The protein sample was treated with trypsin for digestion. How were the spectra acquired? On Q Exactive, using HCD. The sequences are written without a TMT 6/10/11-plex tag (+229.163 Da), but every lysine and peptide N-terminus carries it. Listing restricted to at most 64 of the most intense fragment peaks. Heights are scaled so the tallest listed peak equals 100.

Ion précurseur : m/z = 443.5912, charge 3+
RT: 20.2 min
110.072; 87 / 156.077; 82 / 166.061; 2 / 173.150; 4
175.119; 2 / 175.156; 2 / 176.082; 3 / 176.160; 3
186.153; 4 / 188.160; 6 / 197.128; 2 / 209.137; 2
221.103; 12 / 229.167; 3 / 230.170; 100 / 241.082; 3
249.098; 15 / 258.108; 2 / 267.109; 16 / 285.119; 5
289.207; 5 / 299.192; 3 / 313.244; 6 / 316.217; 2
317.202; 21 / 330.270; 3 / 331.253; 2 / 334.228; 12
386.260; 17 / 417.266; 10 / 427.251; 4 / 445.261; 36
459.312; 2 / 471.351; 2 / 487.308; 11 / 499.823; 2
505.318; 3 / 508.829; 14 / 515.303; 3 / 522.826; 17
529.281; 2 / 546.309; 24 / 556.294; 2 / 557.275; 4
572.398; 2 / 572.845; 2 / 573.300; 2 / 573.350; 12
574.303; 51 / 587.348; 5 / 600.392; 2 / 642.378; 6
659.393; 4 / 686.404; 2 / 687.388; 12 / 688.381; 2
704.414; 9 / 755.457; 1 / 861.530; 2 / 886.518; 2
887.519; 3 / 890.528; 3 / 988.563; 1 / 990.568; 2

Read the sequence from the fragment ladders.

Since the precursor at m/z 443.5912 has charge 3+, its neutral mass is 1327.752 Da.

Reading from the C-terminal end, the y series starts at water plus a proton (19.018):
y1 156.077: +137.059 = H
y2 285.119: +129.042 = E
y3 642.378: +357.259 = K(+229.16)
y4 755.457: +113.079 = L/I
Remainder from the last y ion to MH+: 573.30 = a stretch of undetermined residues

The b series is read from the N-terminus and starts from a proton (1.007):
b1 317.202: +316.195 = S with the terminal +229.16
b2 445.261: +128.059 = Q
b3 574.303: +129.042 = E
b4 687.388: +113.085 = L/I
Step from the final b ion to the whole peptide (MH+ - H2O): 623.36 = a stretch of undetermined residues

Calculated mass 1327.750 Da; matched peptide SQEIKEH. Telling L from I takes more than these masses.

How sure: 0.99
Matched peaks: y1 (156.077); y2 (285.119); y3 (642.378); y4 (755.457); b1 (317.202); b2 (445.261); b3 (574.303); b4 (687.388); b5 2+ (522.826); b6 2+ (587.348); y2-H2O (267.109); b2-H2O (427.251); b3-H2O (556.294); b3-NH3 (557.275); a1 (289.207); a2 (417.266); a3 (546.309); a4 (659.393); internal-QE (258.108); internal-KE-CO (459.312); internal-IK (471.351); internal-KE (487.308); internal-EIK (600.392); Imm-H (110.072); intact tag (230.170)